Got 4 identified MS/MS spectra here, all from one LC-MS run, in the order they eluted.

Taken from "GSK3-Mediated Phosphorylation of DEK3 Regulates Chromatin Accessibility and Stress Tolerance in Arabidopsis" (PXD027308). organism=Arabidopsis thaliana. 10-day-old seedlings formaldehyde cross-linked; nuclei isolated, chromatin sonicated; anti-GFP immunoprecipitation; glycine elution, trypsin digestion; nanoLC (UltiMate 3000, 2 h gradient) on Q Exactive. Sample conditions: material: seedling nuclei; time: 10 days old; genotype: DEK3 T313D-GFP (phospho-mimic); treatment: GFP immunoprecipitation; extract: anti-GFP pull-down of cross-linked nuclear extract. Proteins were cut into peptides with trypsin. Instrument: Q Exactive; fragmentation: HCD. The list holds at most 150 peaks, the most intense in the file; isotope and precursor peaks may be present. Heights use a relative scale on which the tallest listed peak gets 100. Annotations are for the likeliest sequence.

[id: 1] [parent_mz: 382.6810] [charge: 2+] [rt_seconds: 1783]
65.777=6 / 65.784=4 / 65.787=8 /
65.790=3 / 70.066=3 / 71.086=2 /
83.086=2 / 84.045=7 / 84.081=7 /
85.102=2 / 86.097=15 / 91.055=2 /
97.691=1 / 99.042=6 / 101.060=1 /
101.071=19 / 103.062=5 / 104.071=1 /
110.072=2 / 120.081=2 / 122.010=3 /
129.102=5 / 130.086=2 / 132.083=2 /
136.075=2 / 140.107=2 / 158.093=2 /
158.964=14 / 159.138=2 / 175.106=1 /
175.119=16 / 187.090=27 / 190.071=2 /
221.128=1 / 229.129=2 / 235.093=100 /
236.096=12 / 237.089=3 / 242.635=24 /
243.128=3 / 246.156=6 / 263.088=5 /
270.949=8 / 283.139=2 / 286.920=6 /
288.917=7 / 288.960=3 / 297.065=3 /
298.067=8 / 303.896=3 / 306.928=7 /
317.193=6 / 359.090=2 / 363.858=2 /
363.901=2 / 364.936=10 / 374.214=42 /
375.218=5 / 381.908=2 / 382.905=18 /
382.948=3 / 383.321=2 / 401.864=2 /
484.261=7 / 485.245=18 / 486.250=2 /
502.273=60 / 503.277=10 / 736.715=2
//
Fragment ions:
a2 235.093
y5 502.273
y4 374.214
Imm-Q 101.071
y5-NH3 485.245
y1 175.119
Imm-L/I 86.097
a2 isotope 236.096
y5 isotope 503.277
Imm-Q-NH3 84.045
y2 246.156
y3 317.193
b2 263.088
y4 isotope 375.218
y5-NH3++ 243.128
a1 122.010
y1-NH3 158.093
y2-NH3 229.129
y5-NH3 isotope 486.250
Assignment: C[+45.9877]IQGAAR
Confidence in the match: 90%
Lower-ranked matches: none found

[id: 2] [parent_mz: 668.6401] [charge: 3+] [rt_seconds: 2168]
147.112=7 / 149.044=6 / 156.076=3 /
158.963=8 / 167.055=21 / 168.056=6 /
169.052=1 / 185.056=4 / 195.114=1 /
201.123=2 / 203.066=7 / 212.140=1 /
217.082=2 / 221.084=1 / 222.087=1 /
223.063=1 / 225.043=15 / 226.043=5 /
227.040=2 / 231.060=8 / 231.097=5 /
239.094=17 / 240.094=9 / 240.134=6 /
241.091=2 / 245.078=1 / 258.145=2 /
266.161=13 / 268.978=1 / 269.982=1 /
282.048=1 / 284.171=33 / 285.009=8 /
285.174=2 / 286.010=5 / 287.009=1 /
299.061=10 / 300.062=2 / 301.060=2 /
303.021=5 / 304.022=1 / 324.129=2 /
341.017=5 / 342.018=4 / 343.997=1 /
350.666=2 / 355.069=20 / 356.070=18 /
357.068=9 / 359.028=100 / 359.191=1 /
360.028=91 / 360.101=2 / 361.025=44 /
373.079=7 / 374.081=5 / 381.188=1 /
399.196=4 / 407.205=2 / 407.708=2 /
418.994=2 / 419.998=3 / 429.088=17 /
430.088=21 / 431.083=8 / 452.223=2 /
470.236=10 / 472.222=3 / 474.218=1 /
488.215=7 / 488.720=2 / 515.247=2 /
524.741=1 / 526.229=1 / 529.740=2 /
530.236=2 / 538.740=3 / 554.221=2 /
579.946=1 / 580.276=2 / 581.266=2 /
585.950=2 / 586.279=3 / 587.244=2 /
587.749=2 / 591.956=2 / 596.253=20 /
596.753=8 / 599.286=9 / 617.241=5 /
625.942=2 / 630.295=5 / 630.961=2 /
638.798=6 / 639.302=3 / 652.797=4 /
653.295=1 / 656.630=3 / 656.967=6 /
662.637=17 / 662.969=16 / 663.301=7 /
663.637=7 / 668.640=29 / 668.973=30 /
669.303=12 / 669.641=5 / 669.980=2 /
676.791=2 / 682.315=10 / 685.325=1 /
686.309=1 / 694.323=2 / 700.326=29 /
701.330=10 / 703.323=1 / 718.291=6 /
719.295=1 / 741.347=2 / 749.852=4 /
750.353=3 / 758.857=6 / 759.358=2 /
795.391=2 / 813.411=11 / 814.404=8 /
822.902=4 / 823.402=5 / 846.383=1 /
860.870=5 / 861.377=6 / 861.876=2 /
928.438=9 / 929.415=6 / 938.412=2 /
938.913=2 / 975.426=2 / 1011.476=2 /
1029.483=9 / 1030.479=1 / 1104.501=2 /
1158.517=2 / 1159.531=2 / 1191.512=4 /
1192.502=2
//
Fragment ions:
y2 284.171
precursor+++ isotope 668.973
y6 700.326
precursor+++ 668.640
b10++ 596.253
precursor-H2O+++ 662.637
precursor-H2O+++ isotope 662.969
y2-H2O 266.161
precursor+++ 2nd isotope 669.303
y7 813.411
y6 isotope 701.330
y4 470.236
y6-H2O 682.315
y8 928.438
y9 1029.483
y5 599.286
y14-NH3++ 814.404
b2 231.060
b10++ isotope 596.753
precursor-H2O+++ 2nd isotope 663.301
y1 147.112
a2 203.066
precursor-H2O+++ 3rd isotope 663.637
b8++ 488.215
b6 718.291
b16++ 929.415
y13++ 758.857
b15++ isotope 861.377
b5 617.241
b15++ 860.870
precursor+++ 3rd isotope 669.641
y14++ isotope 823.402
y16+++ 630.295
y13-H2O++ 749.852
b10 1191.512
b11++ 652.797
y14++ 822.902
y3 399.196
b9++ 538.740
y13-H2O++ isotope 750.353
b12-H2O++ 694.323
y9++ 515.247
b8 975.426
b3 360.101
y5-H2O 581.266
y2 isotope 285.174
y7-H2O 795.391
y4-H2O 452.223
b9-H2O++ 529.740
y10 1158.517
b15++ 2nd isotope 861.876
y6++ 350.666
b10-NH3++ 587.749
y15+++ 591.956
y7++ 407.205
y13++ isotope 759.358
int ADH 324.129
b8++ isotope 488.720
b10-H2O++ 587.244
y7++ isotope 407.708
y9-H2O 1011.476
y9 isotope 1030.479
int KETD 474.218
b11++ isotope 653.295
b12++ 703.323
b7 846.383
b6 isotope 719.295
y12-H2O++ 685.325
y3-H2O 381.188
int KET 359.191
Assignment: DDEKETKETDITEADHK
Confidence in the match: 99%
Lower-ranked matches: none found
Mods: none
Matched intensity: 44%

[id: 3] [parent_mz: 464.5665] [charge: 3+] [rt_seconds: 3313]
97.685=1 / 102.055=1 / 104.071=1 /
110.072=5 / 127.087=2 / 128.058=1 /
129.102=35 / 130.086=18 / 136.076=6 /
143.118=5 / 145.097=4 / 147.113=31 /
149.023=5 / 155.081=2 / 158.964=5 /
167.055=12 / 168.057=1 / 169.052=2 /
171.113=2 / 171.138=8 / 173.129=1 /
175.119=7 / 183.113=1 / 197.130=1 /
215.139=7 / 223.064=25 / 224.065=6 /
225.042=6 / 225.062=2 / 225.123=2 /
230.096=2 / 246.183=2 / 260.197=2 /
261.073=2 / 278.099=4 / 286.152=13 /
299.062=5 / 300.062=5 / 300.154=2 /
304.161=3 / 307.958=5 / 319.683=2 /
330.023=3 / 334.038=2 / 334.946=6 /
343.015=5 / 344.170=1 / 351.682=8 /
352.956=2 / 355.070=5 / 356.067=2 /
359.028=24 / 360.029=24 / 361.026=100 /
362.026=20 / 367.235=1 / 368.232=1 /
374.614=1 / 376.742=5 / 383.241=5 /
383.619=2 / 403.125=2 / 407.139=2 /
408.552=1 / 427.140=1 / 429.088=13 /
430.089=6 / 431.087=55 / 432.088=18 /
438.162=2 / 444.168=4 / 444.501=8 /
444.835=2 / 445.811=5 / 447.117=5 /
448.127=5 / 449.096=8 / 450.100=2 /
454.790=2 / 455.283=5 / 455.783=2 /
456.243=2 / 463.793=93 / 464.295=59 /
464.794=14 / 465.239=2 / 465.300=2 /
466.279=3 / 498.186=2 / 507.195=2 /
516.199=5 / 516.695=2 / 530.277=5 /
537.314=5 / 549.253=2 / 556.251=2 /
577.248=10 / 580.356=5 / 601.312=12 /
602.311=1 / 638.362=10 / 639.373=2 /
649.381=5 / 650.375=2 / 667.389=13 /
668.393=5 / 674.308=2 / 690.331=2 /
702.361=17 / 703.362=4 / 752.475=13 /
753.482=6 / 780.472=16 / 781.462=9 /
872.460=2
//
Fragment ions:
y1-H2O 129.102
y1 147.113
y1-NH3 130.086
y6 702.361
y5 601.312
y6-CH4SO 638.362
b5 577.248
y6++ 351.682
y3 383.241
y4 530.277
Imm-H 110.072
y5-CH4SO 537.314
b2 278.099
y6 isotope 703.362
y4-CH4SO 466.279
b6 690.331
y2 246.183
y8 872.460
b2-NH3 261.073
a5 549.253
y6-CH4SO++ 319.683
b3 407.139
y5 isotope 602.311
Imm-E 102.055
Assignment: C[+45.9877]KELGITAM[+15.9949]HVK
Confidence in the match: 90%
Lower-ranked matches: none found

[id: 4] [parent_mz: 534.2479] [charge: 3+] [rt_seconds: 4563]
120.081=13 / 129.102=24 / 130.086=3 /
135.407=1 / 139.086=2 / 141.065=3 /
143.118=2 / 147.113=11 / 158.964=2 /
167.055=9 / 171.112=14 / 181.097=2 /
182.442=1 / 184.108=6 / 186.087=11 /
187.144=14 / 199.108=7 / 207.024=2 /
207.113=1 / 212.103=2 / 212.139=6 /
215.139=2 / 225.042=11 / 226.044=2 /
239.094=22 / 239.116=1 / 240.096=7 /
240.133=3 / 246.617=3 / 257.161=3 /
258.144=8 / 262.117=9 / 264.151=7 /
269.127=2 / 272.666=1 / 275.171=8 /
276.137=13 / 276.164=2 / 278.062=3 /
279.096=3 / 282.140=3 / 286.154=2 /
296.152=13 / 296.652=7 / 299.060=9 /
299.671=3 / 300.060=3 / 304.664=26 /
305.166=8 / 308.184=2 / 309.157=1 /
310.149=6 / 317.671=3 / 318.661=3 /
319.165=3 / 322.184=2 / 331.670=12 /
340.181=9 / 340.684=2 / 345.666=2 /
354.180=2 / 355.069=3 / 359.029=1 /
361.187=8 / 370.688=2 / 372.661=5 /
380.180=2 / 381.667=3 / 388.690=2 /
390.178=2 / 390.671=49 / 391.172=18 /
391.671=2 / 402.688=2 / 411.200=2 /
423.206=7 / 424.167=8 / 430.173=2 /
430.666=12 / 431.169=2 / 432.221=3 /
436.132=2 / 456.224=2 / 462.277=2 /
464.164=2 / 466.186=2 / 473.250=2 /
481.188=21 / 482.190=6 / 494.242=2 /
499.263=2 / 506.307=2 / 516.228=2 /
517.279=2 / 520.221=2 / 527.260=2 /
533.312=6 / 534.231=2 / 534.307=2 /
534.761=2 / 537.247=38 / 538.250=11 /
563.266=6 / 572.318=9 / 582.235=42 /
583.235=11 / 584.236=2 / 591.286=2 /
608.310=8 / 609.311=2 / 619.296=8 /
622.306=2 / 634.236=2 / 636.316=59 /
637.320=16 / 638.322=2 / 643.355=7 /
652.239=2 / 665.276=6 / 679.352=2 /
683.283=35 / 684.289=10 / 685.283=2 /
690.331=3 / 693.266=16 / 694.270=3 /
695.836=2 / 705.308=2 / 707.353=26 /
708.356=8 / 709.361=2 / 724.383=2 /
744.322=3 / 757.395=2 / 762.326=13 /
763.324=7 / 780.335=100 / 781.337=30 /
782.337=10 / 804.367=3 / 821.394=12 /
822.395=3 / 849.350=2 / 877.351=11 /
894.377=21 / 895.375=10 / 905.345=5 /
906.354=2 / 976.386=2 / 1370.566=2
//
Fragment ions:
y7 780.335
b5 636.316
y7++ 390.671
y5 582.235
b4 537.247
y6 683.283
y7 isotope 781.337
b6 707.353
y1-H2O 129.102
y4 481.188
y8 894.377
y7++ isotope 391.172
b5 isotope 637.320
int VA 171.112
y7-H2O 762.326
b2 276.137
Imm-F 120.081
b7 821.394
y5 isotope 583.235
int AN 186.087
y1 147.113
y8-NH3 877.351
b4 isotope 538.250
y7 2nd isotope 782.337
y6 isotope 684.289
y8 isotope 895.375
b5-CH4SO 572.318
int FN 262.117
int FNV 361.187
y2 275.171
b6 isotope 708.356
y3 424.167
y2-NH3 258.144
y7-H2O isotope 763.324
int PT 199.108
b3 423.206
b6-CH4SO 643.355
b5-NH3++ 310.149
y6-H2O 665.276
b2-CH4SO 212.139
y4 isotope 482.190
y7-H2O++ 381.667
b5++ 318.661
y1-NH3 130.086
b7-NH3 804.367
b7 isotope 822.395
y2-H2O 257.161
b6-NH3 690.331
int FNVA 432.221
int C[+45.9877]Q 278.062
b4-NH3 520.221
b6-NH3++ 345.666
b5 2nd isotope 638.322
int TGC[+45.9877]Q 436.132
b4++ 269.127
y7++ 2nd isotope 391.671
b6++ 354.180
b7-CH4SO 757.395
y5 2nd isotope 584.236
b6 2nd isotope 709.361
int PT-H2O 181.097
b4-CH4SO 473.250
b3++ 212.103
b7-NH3++ 402.688
y4-NH3 464.164
int VA-CO 143.118
b7++ 411.200
int GC[+45.9877] 207.024
Assignment: M[+15.9949]KFNVANPTTGC[+45.9877]QK
Confidence in the match: 90%
Lower-ranked matches: none found